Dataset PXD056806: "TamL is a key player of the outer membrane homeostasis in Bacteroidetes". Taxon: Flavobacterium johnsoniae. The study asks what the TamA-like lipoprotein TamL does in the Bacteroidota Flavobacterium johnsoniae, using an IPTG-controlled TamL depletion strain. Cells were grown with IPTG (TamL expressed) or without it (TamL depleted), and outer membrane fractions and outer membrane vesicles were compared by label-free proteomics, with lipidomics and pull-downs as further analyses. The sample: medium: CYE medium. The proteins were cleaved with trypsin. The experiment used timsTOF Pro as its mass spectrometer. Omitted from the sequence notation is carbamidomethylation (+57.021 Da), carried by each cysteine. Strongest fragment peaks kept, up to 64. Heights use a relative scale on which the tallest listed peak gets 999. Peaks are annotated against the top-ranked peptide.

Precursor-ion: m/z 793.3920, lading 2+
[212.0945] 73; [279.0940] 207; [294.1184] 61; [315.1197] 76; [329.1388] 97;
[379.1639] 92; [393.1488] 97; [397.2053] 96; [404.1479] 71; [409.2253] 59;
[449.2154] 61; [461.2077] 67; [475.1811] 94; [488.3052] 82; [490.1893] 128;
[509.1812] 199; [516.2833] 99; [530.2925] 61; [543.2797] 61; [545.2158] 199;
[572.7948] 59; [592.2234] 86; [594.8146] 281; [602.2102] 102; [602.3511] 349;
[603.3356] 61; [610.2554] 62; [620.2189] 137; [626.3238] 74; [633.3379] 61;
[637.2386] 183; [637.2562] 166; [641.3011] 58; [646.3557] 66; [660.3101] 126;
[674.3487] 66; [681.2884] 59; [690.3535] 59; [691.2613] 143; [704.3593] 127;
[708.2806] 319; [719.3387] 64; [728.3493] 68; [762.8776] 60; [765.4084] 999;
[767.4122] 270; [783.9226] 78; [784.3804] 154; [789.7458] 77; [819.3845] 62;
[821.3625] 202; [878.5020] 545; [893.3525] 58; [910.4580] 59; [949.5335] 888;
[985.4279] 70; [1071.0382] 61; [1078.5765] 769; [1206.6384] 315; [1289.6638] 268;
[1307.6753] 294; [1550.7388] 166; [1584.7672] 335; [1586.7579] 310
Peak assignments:
y4 488.3052
y5 602.3511
y6 765.4084
y7 878.5020
y8 949.5335
y9 1078.5765
y10 1206.6384
y11 1307.6753
b2 279.0940
b5 637.2386
b6 708.2806
b7 821.3625
y10-H2O^2 594.8146
y11-H2O 1289.6638
b4-H2O 490.1893
b5-NH3 620.2189
b6-NH3 691.2613
precursor-H2O^2 784.3804
Candidates, best first:
- YDTQEAIYNDLLK 0.99
Elemental formula: C71H108N16O25
Precursor mass error: +1.4 ppm
Neutral mass: 1584.769 Da
Order taken from the database: Y1-D2, D10-K13